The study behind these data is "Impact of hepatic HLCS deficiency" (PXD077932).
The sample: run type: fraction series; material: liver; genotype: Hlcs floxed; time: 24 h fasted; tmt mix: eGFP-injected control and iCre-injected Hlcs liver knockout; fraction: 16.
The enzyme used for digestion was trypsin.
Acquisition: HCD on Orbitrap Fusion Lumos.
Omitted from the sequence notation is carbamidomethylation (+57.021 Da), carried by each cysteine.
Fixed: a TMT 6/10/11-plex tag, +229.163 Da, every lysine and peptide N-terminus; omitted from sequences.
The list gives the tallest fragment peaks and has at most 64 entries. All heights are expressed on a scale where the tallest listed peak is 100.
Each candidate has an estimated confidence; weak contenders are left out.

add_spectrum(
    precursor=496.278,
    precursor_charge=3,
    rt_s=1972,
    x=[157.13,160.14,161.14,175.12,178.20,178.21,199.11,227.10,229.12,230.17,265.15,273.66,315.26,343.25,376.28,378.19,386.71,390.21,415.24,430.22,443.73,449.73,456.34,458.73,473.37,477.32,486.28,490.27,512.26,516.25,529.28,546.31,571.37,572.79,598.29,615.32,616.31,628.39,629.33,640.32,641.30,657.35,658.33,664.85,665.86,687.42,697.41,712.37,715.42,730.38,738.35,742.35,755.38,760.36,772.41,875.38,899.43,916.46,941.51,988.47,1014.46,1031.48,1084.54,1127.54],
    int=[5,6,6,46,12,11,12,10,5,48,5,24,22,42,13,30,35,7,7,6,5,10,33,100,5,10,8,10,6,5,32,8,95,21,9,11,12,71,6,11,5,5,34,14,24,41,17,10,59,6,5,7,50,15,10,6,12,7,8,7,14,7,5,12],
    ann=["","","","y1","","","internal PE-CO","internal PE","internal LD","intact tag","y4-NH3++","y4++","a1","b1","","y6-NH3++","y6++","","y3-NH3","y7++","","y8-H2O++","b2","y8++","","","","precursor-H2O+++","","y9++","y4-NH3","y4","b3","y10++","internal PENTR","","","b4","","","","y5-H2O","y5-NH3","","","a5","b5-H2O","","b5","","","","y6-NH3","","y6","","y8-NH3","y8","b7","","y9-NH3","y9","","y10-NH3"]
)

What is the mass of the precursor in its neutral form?
1485.812 Da, from (m/z − 1.00728) × 3.

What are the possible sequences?
ILDGSPENTRR, very high, 99%